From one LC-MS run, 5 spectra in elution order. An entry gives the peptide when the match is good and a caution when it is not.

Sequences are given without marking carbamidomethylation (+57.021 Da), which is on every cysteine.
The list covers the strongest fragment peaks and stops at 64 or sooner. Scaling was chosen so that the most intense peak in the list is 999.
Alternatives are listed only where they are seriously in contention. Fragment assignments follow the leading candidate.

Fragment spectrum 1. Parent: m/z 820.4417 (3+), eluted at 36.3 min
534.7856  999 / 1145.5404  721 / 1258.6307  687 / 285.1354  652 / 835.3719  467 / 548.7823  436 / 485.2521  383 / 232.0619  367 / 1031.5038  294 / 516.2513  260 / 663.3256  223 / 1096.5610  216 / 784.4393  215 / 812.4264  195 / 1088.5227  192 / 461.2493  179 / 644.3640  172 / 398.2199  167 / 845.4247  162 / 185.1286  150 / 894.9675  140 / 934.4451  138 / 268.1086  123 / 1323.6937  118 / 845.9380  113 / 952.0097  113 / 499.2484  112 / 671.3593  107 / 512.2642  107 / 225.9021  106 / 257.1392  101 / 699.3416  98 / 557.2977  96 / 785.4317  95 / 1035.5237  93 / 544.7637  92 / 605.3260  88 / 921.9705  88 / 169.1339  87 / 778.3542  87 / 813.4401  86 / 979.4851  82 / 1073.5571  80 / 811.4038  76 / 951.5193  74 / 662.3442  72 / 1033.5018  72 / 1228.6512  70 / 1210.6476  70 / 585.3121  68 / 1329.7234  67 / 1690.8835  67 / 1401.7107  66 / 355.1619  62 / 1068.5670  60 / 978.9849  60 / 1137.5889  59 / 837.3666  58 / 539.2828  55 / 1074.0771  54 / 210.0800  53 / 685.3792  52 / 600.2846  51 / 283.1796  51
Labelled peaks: y6 (644.36), y12 (1228.65), y13 +T (1329.72), y16++ +CTV (845.42), y17++ +V (894.97), y18++ +I (951.52), y22++ (1137.59), b2 +IA (185.13), b6 (557.30), b14 (1401.71), y12-H2O (1210.65), b6-H2O (539.28)
Top candidate: IAEGSVIVCTVTGNGLKDPDTAIK via the M+1 peak
P(correct): 0.90
Explained intensity: 11%; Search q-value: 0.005; Order taken from the database: I1-A2, E3-V6, C9-V11, G13-N14, G15-D18, P19-K24

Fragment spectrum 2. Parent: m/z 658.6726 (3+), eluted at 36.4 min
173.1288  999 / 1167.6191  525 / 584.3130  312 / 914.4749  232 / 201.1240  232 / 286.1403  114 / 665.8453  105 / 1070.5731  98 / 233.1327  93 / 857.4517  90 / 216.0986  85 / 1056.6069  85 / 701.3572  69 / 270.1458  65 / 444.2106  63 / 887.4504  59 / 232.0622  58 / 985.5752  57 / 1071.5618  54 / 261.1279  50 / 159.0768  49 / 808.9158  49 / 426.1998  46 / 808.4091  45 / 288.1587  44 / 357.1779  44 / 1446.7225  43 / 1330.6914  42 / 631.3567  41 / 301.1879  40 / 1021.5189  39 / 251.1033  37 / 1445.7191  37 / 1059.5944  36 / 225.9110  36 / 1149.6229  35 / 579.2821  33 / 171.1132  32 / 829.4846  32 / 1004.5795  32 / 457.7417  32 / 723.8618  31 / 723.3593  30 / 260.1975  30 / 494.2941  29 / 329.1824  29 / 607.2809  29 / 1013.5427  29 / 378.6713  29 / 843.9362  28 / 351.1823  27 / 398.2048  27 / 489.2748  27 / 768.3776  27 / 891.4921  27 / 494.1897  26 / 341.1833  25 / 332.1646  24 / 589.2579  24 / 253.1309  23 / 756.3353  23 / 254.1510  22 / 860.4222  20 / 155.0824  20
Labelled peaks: y2 +LK (260.20), y4 +SF (494.29), y5 +H (631.36), y7 +PE (857.45), y8 +G (914.47), y8++ (457.74), y9 +V (1013.54), y10 +G (1070.57), y11 +P (1167.62), y11++ (584.31), y12 +Y (1330.69), y12++ (665.85), y13 +D (1445.72), y13++ (723.36), y15++ +GL (808.41), y16++ +A (843.94), y17++ +S (887.45), b2 +SI (201.12), b3 +S (288.16), y11-H2O (1149.62), b3-H2O (270.15), b4-H2O (341.18), b5-H2O (398.20), a2 (173.13), internal PG (155.08), internal SA (159.08), internal GL (171.11), internal SAG (216.10), internal PGV (254.15), internal GLD (286.14), internal ISAG (329.18), internal AGLD (357.18), y13++ isotope (723.86), y15++ isotope (808.92), y13 isotope (1446.72)
Top candidate: SISAGLDYPGVGPEHSFLK
P(correct): 0.99
Mass error: +3.3 ppm; Explained intensity: 76%; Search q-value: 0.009; Peptide ends: one end was not made by the enzyme; Order taken from the database: S1-I2, G5-L6, P13-E14, S16-F17, L18-K19

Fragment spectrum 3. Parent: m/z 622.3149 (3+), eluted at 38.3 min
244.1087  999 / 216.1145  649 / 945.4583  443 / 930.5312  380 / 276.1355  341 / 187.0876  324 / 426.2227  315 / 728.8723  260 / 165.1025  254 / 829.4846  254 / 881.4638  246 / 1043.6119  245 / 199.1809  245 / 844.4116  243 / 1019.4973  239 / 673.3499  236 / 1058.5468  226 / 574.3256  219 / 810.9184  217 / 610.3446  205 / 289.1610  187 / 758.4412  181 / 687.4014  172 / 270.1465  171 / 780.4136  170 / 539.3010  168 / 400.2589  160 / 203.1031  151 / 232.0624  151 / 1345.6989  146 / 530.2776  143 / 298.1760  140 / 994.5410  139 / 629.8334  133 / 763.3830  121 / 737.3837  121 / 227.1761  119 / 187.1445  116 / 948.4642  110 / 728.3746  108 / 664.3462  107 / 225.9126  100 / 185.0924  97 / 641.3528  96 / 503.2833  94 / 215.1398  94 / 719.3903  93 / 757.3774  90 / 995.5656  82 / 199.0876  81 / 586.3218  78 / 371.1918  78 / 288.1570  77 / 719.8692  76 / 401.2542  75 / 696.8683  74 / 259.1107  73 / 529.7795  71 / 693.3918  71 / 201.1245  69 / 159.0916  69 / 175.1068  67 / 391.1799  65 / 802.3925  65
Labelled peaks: y2 +NR (289.16), y3 +H (426.22), y4 +I (539.30), y5 +A (610.34), y6 +M(ox) (757.38), y7 +S (844.41), y8 +T (945.46), y9 +L (1058.55), y9++ (529.78), y10++ +L (586.32), y11++ +S (629.83), y12 +S (1345.70), y12++ (673.35), y13++ +Q (737.38), y14++ +F (810.92), b2 +GW (244.11), b3 +F (391.18), y7-CH4SO (780.41), y8-CH4SO (881.46), y9-CH4SO (994.54), y12-CH4SO++ (641.35), y12-H2O++ (664.35), y13-H2O++ (728.37), y13-NH3++ (728.87), y14-NH3++ (802.39), a2 (216.11), internal LT-CO (187.14), internal LL-CO (199.18), internal SL (201.12), internal LT (215.14), internal LL (227.18), internal SSL-H2O (270.15), internal FQ (276.14), internal SSL (288.16), imm W (159.09), y9++ isotope (530.28)
Top candidate: GWFQSSLLTSM(ox)AIHNR via the M+1 peak
P(correct): 0.99
Explained intensity: 63%; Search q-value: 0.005; Order taken from the database: G1-W2, N15-R16

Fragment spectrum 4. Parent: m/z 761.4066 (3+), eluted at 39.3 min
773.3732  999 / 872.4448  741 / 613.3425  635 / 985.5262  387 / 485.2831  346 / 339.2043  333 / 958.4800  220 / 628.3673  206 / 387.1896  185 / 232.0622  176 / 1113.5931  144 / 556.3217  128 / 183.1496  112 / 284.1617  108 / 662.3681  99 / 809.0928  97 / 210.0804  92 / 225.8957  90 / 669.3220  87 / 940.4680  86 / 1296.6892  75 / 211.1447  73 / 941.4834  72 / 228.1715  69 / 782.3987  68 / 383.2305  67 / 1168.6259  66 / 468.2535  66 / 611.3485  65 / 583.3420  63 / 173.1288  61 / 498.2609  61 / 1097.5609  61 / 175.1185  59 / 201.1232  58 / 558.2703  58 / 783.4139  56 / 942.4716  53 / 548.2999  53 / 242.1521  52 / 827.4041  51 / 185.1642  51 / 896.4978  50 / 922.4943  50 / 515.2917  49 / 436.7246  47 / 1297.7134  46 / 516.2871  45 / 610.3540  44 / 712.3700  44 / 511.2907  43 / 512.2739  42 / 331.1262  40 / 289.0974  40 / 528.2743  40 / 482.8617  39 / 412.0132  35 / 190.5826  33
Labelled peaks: y1 +R (175.12), y4 +PNV (485.28), y5 +A (556.32), y6 +G (613.34), y7 +C (773.37), y7++ (387.19), y8 +V (872.44), y8++ (436.72), y9 +I (985.53), y10 +Q (1113.59), y12++ +PL (662.37), b2 +VT (201.12), b5 +TVN (515.29), b6 +I (628.37), b10 (958.48), b12 +PL (1168.63), b13 +Q (1296.69), y4-NH3 (468.25), b3-H2O (284.16), b4-H2O (383.23), b5-NH3 (498.26), b6-H2O (610.35), b6-NH3 (611.35), b10-H2O (940.47), a2 (173.13), internal PL-CO (183.15), internal PL (211.14), internal LQ (242.15), internal CGA (289.10), internal GSGE (331.13), internal PLQ (339.20)
Top candidate: VTTVNIGSGEPLQIVCGAPNVR via the M+1 peak
P(correct): 0.99
Explained intensity: 77%; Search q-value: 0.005; Order taken from the database: V1-T2, T3-N5, G7-E10, P11-L12, P19-V21

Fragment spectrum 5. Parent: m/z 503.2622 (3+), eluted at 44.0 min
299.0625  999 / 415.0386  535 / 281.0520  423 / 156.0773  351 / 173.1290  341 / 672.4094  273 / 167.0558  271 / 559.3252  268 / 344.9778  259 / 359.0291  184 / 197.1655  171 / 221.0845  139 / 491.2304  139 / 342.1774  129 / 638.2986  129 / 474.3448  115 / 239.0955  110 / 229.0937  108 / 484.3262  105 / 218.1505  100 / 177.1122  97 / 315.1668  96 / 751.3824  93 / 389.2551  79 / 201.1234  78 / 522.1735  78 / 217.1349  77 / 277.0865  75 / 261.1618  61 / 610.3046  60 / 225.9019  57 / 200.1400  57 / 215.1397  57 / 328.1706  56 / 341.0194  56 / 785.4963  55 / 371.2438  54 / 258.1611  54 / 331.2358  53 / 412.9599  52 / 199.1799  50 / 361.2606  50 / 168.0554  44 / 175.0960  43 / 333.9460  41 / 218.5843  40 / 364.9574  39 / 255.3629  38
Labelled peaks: y2 +AK (218.15), y3 +I (331.24), y5 +NN (559.33), y6 +I (672.41), y7 +L (785.50), b2 +TV (201.12), b3 +N (315.17), y2-H2O (200.14), a2 (173.13)
Top candidate: TVNMM(ox)ELINNIAK via the M+1 peak
P(correct): 0.60
Other candidates: TVNM(ox)MELINNIAK via the M+1 peak, probability 0.40
Localization is not certain.

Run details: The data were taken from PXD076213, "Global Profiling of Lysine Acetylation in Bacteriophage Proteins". SDS lysis with sonication, acetone precipitation, solubilisation in urea, RapiGest or deoxycholate, reduction and alkylation, trypsin digestion, C18 desalting, PTMScan acetyl-lysine immunoaffinity enrichment, LC-MS/MS on a Q Exactive HF. The peptides come from proteins digested with trypsin. Spectra from Q Exactive HF, fragmentation method HCD.